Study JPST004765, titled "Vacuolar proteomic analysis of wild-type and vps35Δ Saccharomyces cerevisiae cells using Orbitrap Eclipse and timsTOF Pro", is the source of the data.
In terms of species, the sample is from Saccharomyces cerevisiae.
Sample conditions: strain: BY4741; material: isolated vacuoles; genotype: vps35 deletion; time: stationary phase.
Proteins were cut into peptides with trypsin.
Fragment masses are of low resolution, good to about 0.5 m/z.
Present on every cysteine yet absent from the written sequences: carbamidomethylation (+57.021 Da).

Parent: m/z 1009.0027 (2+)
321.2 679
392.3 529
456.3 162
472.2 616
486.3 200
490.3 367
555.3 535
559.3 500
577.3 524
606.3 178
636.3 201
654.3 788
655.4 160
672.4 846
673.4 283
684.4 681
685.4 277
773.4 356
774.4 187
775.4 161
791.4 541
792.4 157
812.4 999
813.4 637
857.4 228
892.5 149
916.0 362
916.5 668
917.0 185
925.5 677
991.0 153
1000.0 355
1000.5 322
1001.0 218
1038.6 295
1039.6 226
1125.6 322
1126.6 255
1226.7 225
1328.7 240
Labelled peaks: 321.2 y3 +SSK | 392.3 y4 +A | 555.3 y5 +Y | 684.4 y6 +E | 812.4 y7 +Q | 925.5 y8 +I | 1038.6 y9 +L | 1125.6 y10 +S | 1226.7 y11 +T | 916.0 y17^2+ | 490.3 b5 | 577.3 b6 +S | 791.4 b8 +LT | 892.5 b9 +T | 472.2 b5-18 | 559.3 b6-18 | 672.4 b7-18 | 773.4 b8-18 | 1000.0 precursor-18^2+ | 673.4 b7-18 isotope | 685.4 y6 isotope | 774.4 b8-18 isotope | 792.4 b8 isotope | 813.4 y7 isotope | 1039.6 y9 isotope | 1126.6 y10 isotope
Putative peptide: SVSSESLTTSLIQEYASSK
ID confidence: 99%
Mods: none | Precursor mass error: +0.5 ppm | Matched intensity: 75% | Bonds covered: 12 of 18 | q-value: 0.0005 | Protein: V-type proton ATPase subunit d (VMA6, P32366) | Measured neutral mass: 2015.991 Da